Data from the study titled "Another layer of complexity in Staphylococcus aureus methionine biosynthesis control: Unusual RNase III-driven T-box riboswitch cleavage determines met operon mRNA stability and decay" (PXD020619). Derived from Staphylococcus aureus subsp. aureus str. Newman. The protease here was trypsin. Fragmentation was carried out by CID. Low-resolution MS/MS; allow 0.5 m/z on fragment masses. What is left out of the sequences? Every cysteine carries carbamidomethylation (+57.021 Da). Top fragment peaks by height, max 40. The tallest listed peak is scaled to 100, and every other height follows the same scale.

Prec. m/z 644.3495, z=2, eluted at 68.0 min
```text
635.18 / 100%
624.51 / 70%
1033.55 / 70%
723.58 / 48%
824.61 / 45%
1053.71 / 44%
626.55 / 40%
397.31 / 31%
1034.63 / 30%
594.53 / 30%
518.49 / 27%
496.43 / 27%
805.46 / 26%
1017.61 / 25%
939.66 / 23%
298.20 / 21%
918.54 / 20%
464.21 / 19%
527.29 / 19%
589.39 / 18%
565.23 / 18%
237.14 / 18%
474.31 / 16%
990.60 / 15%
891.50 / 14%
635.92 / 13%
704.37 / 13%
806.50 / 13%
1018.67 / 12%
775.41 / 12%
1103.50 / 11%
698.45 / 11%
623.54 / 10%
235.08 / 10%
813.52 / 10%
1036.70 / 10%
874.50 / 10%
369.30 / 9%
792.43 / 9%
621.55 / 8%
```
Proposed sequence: YANDTVQVVLR(+10)
Chance of being right: 70%
Also possible: YANDTVQVVIR(+10), probability 30%
Mass alone cannot separate the I and L versions.
Measured neutral mass: 1286.684 Da
Annotation (best match): 235.08 [b2], 298.20 [y2], 397.31 [y3], 464.21 [b4], 496.43 [y4], 518.49 [y9-H2O 2+], 527.29 [y9 2+], 565.23 [b5], 624.51 [y5], 635.18 [prec-H2O 2+], 723.58 [y6], 775.41 [b7-NH3], 792.43 [b7], 824.61 [y7], 874.50 [b8-NH3], 891.50 [b8], 939.66 [y8], 990.60 [b9], 1036.70 [y9-NH3], 1053.71 [y9], 1103.50 [b10]